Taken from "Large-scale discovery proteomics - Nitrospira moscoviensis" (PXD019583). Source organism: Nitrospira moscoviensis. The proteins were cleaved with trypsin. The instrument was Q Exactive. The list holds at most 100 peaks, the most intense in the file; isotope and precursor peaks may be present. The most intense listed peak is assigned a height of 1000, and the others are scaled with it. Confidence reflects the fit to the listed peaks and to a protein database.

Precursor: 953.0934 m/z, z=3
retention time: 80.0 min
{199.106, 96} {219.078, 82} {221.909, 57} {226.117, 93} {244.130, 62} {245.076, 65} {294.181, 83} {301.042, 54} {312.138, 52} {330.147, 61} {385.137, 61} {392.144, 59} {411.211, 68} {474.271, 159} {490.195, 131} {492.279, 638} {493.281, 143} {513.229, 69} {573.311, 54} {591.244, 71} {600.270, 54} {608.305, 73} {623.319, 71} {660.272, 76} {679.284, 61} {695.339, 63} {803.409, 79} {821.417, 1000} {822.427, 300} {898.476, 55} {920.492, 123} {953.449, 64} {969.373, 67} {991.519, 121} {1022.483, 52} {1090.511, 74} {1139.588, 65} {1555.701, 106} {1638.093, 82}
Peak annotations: 199.106 internal PT, 219.078 a2, 244.130 internal KD, 245.076 internal DE, 294.181 y2, 312.138 internal PTM-H2O, 330.147 internal PTM, 385.137 internal PDGD, 392.144 internal DEF, 411.211 y7^2, 474.271 y4-H2O, 490.195 b4, 492.279 y4, 493.281 y4 13C, 513.229 internal PDGDK, 591.244 b5, 623.319 y5, 660.272 b6-H2O, 803.409 y7-H2O, 821.417 y7, 822.427 y7 13C, 920.492 y8, 991.519 y9, 1090.511 y20^2
Interpretation: DMKDTSPDGDKIGDDEFAVPTMPTFK
How sure: 90%
Modified residues: none
Formula: C123H189N29O45S2
Theoretical neutral mass: 2856.2834 Da
Error: -8.7 ppm
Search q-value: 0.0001
Protein: Putative dihem cytochrome c (NITMOv2_0741, A0A0K2G990)
Location: 90-115
Protein's organism: Nitrospira moscoviensis
Measured neutral mass: 2856.258 Da